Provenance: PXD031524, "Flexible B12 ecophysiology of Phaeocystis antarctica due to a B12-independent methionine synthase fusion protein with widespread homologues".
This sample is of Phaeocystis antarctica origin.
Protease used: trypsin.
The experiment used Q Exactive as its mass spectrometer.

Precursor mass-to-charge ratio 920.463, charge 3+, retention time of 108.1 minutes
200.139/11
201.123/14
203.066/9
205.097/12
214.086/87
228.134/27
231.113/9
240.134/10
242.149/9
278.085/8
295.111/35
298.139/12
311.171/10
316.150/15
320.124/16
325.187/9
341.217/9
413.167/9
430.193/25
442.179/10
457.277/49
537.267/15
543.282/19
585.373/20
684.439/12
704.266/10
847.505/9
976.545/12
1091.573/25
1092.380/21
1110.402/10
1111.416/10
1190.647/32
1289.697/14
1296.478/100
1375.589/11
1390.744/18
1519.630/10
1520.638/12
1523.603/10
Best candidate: FM(ox)FTNGDLGELQTVVDEYVKPAAAK
Confidence: 90%
Formula: C124H191N29O40S | Calculated monoisotopic mass: 2758.3524 Da | Matched intensity: 36% | Bond coverage: 10 of 24 | From protein: 60S acidic ribosomal protein P0 (PANT1444_LOCUS3952, A0A7S0E6J0) | Taxon: Phaeocystis antarctica | Neutral mass: 2758.367 Da | Specificity: one end was not made by the enzyme | Residues the ladder does not order: F1-M2, T4-Q12, T13-V14, P21-K25
Matched peaks: y5 (457.28), b2 (295.11), y11 (1190.65), y10 (1091.57), y6 (585.37), y13 (1390.74), y2-NH3 (201.12), y9 (976.55), y7 (684.44), y2-H2O (200.14), PAAA internal (311.17), b3 (442.18), PAA internal (240.13), y8 (847.51), b2-CH4SO (231.11)